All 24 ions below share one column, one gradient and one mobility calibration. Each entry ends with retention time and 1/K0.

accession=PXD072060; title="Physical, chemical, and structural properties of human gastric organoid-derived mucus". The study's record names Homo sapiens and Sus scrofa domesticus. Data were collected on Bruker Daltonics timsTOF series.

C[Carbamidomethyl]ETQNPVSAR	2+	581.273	9.4	0.855
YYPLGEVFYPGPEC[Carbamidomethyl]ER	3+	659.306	48.6	0.813
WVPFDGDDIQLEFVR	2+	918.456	61.1	1.067
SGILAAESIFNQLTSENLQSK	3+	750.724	66.2	0.947
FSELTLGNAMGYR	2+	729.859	41.7	0.954
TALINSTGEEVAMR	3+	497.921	29.8	0.752
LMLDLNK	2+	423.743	28.4	0.744
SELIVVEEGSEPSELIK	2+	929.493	45.5	1.082
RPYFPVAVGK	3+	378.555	28.3	0.683
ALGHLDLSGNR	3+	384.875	22.2	0.673
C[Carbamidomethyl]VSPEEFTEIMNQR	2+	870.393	45.1	1.031
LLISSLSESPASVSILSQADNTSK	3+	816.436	54.1	1.043
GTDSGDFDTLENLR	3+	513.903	36.0	0.779
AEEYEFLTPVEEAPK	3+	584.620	42.4	0.833
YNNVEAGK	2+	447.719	3.4	0.791
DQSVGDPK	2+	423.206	2.7	0.755
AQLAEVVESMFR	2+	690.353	60.7	0.912
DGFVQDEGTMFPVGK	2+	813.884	40.7	0.998
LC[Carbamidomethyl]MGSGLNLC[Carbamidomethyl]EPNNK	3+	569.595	33.8	0.812
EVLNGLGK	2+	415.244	17.3	0.745
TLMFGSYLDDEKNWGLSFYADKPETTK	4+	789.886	64.8	0.972
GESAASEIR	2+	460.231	8.1	0.779
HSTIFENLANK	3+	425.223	26.9	0.713
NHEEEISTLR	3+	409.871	14.7	0.697